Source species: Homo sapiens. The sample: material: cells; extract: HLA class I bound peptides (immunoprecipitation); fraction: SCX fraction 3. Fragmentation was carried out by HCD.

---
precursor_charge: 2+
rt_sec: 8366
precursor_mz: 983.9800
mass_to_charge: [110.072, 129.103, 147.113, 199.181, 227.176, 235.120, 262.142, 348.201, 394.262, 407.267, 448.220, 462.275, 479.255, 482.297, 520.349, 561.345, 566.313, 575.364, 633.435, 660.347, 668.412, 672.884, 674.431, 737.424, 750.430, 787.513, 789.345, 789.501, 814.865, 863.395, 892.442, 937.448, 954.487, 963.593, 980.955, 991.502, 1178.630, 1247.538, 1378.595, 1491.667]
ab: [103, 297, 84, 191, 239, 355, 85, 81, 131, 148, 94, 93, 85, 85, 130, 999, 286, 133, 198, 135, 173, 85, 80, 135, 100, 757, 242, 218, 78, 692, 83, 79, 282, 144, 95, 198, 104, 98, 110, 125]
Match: IKPHLMSQ[Deamidated]ELPEDWDK (confidence 0.99)
Mods: deamidation on Q8
Theoretical neutral mass: 1965.9506 Da
Matched intensity: 27%
Protein: Protein disulfide-isomerase (P4HB, P07237)
Location: 351-366
Protein's organism: Homo sapiens
Neutral mass: 1965.945 Da
Residues the ladder does not order: I1-K2, S7-L10, P11-D13
Annotated peaks: [(863.395, "y14++"), (129.103, "y1-H2O+"), (789.345, "y6+"), (1491.667, "y12+"), (1378.595, "y11+"), (1178.630, "b10+"), (110.072, "imm H"), (1247.538, "y10+"), (448.220, "y3+"), (262.142, "y2+"), (147.113, "y1+"), (814.865, "y13++")]